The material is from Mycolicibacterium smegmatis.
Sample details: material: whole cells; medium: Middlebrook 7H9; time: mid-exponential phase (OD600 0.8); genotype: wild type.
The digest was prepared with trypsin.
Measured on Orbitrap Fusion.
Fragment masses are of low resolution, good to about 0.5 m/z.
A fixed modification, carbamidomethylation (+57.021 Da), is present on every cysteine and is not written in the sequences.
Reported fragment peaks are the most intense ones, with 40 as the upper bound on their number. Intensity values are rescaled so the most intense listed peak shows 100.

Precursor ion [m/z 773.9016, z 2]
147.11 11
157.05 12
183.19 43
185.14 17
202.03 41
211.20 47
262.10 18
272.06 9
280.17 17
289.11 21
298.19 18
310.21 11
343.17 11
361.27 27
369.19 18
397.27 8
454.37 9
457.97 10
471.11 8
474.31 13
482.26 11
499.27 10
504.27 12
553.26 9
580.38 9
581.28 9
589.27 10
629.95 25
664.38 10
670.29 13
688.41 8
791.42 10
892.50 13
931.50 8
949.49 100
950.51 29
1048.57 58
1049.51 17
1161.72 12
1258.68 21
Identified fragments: y1+ (147.11) | b2-NH3+ (185.14) | b2+ (202.03) | y2+ (262.10) | b3-NH3+ (272.06) | b3+ (289.11) | y3-H2O+ (343.17) | y3+ (361.27) | b4-NH3+ (369.19) | y4+ (474.31) | b5-NH3+ (482.26) | b5+ (499.27) | b6-H2O+ (580.38) | y12++ (629.95) | y13-H2O++ (664.38) | y7+ (791.42) | y8+ (892.50) | y9-H2O+ (931.50) | y9+ (949.49) | y9+ isotope (950.51) | y10+ (1048.57) | y10+ isotope (1049.51) | y11+ (1161.72) | y12+ (1258.68)
Proposed sequence: SNSPLVGTSTEIVDK
Estimated probability: 99%
Modifications: none | Elemental formula: C65H111N17O26 | Theoretical neutral mass: 1545.7886 Da | Matched intensity: 68% | Bonds covered: 11 of 14 | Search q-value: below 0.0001 | Source protein: Monooxygenase (MSMEG_0702, A0QQC1) | Neutral mass: 1545.789 Da